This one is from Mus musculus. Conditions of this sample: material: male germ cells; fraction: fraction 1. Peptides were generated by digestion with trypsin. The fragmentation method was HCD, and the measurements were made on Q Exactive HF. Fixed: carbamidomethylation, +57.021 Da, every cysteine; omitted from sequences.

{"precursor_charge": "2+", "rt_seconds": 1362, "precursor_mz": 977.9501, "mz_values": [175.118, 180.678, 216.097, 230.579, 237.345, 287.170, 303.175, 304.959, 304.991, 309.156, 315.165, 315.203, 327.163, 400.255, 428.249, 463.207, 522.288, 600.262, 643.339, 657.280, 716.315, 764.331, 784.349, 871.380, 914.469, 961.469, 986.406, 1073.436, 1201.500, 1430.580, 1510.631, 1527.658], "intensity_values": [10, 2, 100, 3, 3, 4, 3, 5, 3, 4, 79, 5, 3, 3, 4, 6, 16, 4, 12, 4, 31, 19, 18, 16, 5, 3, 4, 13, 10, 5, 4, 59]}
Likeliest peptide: TNVLPTQQSDSPSHCQR (very strong, 99%)
Modifications: only the fixed ones | Chemical formula: C78H127N27O30S | Precursor mass error: -5.4 ppm | Protein match: DNA-directed RNA polymerase II subunit GRINL1A (Polr2m, Q6P6I6) | Organism: Mus musculus | Neutral mass: 1953.886 Da
What each peak is: 175.12 (y1), 216.10 (b2), 287.17 (a3), 303.18 (y2), 309.16 (int(PTQ-18)), 315.17 (b3), 327.16 (int(PTQ)), 400.26 (a4), 428.25 (b4), 463.21 (y3), 600.26 (y4), 657.28 (int(PTQQSD)), 764.33 (y13^2+), 784.35 (y6), 871.38 (y7), 986.41 (y8), 1073.44 (y9), 1201.50 (y10), 1510.63 (y13-17), 1527.66 (y13)